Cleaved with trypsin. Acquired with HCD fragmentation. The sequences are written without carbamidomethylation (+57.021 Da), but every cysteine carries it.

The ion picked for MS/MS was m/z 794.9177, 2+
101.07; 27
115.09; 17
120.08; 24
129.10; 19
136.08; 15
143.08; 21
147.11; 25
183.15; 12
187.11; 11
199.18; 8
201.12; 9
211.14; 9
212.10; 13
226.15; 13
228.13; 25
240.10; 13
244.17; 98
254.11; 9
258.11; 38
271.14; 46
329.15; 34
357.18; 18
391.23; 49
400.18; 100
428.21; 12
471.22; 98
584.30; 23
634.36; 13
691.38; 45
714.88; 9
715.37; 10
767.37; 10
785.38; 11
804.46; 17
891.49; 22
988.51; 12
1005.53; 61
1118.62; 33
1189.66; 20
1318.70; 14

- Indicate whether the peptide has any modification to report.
  Yep: carbamylation on the N-terminus.

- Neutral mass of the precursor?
  1587.821 Da; that is (m/z − 1.00728) times 2.

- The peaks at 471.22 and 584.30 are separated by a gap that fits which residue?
  The spacing comes out at 113.08. That corresponds to leucine or isoleucine (L/I), residue mass 113.08.

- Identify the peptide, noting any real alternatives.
  [+43.0058]-VQEAINSLGGSVFPK - 0.99

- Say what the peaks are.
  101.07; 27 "immonium Q"
115.09; 17 "a1"
120.08; 24 "immonium F"
129.10; 19 "y1-H2O"
136.08; 15 "unknown"
143.08; 21 "b1"
147.11; 25 "y1"
183.15; 12 "unknown"
187.11; 11 "int(SV)"
199.18; 8 "unknown"
201.12; 9 "int(SL)"
211.14; 9 "unknown"
212.10; 13 "unknown"
226.15; 13 "y2-H2O"
228.13; 25 "int(IN)"
240.10; 13 "int(QE-H2O)"
244.17; 98 "y2"
254.11; 9 "b2-NH3"
258.11; 38 "int(QE)"
271.14; 46 "b2"
329.15; 34 "int(QEA)"
357.18; 18 "unknown"
391.23; 49 "y3"
400.18; 100 "b3"
428.21; 12 "int(EAIN)"
471.22; 98 "b4"
584.30; 23 "b5"
634.36; 13 "y6"
691.38; 45 "y7"
714.88; 9 "y14-H2O^2"
715.37; 10 "y14-NH3^2"
767.37; 10 "b7-H2O"
785.38; 11 "b7"
804.46; 17 "y8"
891.49; 22 "y9"
988.51; 12 "y10-NH3"
1005.53; 61 "y10"
1118.62; 33 "y11"
1189.66; 20 "y12"
1318.70; 14 "y13"